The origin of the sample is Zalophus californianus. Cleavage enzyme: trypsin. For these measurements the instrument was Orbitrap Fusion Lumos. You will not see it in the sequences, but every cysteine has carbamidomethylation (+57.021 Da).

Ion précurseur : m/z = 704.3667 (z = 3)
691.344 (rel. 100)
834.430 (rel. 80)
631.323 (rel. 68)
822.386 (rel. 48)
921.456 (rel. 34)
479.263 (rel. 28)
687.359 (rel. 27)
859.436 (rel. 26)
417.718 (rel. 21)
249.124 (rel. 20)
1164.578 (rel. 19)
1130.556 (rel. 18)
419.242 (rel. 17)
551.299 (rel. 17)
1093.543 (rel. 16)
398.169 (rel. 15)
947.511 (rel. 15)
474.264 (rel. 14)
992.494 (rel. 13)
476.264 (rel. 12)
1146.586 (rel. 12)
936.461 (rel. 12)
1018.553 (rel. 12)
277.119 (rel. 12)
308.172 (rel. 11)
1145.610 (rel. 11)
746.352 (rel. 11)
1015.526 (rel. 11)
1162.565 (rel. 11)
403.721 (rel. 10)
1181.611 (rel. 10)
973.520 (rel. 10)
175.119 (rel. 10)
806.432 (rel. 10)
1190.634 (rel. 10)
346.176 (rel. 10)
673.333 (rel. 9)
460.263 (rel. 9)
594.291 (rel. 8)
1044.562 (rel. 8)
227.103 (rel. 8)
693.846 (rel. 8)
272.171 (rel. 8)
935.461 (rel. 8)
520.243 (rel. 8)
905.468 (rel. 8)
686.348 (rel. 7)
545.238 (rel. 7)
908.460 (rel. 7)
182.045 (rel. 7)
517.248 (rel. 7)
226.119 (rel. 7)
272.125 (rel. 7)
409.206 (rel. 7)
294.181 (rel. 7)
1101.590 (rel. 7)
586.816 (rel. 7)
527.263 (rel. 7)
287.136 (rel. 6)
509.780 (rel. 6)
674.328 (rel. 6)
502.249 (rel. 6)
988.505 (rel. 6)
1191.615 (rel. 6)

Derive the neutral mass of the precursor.
2110.078 Da [(m/z − 1.00728) × 3].

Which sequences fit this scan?
IGHPAPNFIATAVMPDGQFK
Posterior probability: 99%

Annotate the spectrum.
294.181 y2, 479.263 y4, 594.291 y5, 691.344 y6, 346.176 y6++, 822.386 y7, 921.456 y8, 992.494 y9, 1093.543 y10, 1164.578 y11, 308.172 b3, 476.264 b5, 687.359 b7, 834.430 b8, 417.718 b8++, 947.511 b9, 474.264 b9++, 1018.553 b10, 509.780 b10++, 1190.634 b12, 673.333 y6-H2O, 409.206 b8-NH3++, 1101.590 b11-H2O, 551.299 b11-H2O++, 586.816 b12-H2O++, 806.432 a8, 398.169 int PDGQ, 527.263 int PAPNF, 545.238 int PDGQF

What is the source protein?
Peroxiredoxin-1 (PRDX1, A0A6J2BRD4), residues 8 to 27 (not unique: other genes encoding it, 5).